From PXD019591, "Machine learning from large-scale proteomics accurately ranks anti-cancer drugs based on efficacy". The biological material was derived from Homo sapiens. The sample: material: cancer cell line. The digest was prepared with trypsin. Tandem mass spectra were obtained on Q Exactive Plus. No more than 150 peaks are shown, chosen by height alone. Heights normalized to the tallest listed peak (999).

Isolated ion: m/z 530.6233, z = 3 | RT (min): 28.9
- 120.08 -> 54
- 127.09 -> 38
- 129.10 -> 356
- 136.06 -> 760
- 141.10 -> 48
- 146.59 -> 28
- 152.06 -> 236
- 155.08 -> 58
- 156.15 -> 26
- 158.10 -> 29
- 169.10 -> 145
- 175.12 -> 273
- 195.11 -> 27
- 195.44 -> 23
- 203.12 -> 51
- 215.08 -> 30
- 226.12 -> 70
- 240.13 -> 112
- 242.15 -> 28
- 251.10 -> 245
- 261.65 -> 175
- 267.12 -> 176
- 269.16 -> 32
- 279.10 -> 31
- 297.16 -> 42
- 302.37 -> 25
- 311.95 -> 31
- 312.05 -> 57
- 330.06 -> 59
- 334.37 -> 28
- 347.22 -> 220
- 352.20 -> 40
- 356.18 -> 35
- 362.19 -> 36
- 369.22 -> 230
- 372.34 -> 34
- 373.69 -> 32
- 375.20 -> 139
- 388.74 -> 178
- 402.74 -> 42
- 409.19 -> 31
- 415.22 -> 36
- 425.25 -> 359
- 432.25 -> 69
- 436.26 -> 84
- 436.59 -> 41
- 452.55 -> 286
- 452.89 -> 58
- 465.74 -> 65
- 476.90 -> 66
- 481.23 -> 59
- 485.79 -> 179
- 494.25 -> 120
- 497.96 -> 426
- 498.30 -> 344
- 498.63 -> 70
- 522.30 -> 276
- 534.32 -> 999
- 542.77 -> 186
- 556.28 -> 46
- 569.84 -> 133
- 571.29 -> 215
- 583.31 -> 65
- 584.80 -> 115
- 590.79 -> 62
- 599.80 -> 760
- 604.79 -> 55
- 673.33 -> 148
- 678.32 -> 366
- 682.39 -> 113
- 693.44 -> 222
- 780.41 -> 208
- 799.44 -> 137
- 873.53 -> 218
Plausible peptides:
1. KGPAAPPPT(ph)PVKPPR, 99%
Modifications: phosphorylation on T9; Molecular formula: C70H117N20O20P; Monoisotopic mass: 1588.8491 Da; Intensity explained: 46%; Source protein: Caveolae-associated protein 3 (CAVIN3, Q969G5); Order not fixed by the main ion series: K1-A5, P7-T9, P10-K12
Explained peaks: int. GP-CO 127.09; int. GP 155.08; y1 175.12; int. PP 195.11; int. GPA 226.12; int. PAA 240.13; b6 2+ 261.65; int. GPAA 297.16; y6 2+ 347.22; y3-NH3 352.20; y3 369.22; y7-H3PO4 2+ 388.74; b5 425.25; y9-H3PO4 2+ 485.79; parent-H3PO4 3+ 497.96; parent-H3PO4 3+ M+1 498.30; parent-H3PO4 3+ M+2 498.63; b6 522.30; y10-H3PO4 2+ 534.32; y11-H3PO4 2+ 569.84; y10 2+ 583.31; y14-H3PO4 2+ 682.39; y6 693.44; b9-H3PO4 799.44; y8-H3PO4 873.53